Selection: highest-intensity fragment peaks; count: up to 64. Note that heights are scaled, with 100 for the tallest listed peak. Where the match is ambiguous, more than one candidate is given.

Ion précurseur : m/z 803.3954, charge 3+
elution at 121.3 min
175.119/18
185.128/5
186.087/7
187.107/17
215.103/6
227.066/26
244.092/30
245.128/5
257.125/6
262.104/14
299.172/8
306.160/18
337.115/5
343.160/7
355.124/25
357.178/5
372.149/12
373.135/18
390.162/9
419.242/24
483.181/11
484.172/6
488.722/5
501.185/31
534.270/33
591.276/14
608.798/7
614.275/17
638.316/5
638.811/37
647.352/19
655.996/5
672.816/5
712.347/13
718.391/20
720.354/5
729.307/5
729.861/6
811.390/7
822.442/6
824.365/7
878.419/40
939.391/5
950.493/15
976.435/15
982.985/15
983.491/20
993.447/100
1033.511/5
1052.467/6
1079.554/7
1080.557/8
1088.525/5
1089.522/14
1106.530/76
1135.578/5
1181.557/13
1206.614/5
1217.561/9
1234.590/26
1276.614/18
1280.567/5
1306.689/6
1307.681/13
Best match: DVQTPFVVELEVLDGHEPDGGR, probability 90%
Chemical formula: C105H162N28O37; Calculated mass: 2407.1656 Da; Error: -0.5 ppm; Share of listed intensity explained: 13%; Bond coverage: 9 of 21; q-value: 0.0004; Precursor neutral mass: 2407.164 Da
Fragment matches:
175.12 y1+
824.37 y8+
939.39 y9+
1052.47 y10+
1280.57 y12+
811.39 y15++
982.99 y18++
1033.51 y19++
215.10 b2+
343.16 b3+
1088.53 y20-H2O++
187.11 a2+
983.49 y18++ 13C
Probably co-isolated: LREDDEAFLLANAGAALSQFEK (3+), giving y5+ 638.32, y9+ 950.49, b8+ 976.44, b9+ 1089.52, y11+ 1135.58, y12+ 1206.61

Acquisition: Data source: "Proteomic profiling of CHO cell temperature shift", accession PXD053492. Biological source: Cricetulus griseus. Conditions of this sample: strain: CHO-K1 (monoclonal antibody producing); material: cells; medium: SFM-II; treatment: temperature shift to 31 °C. The proteins had been digested by trypsin. Instrument used: Orbitrap Eclipse. Fragmentation used: HCD.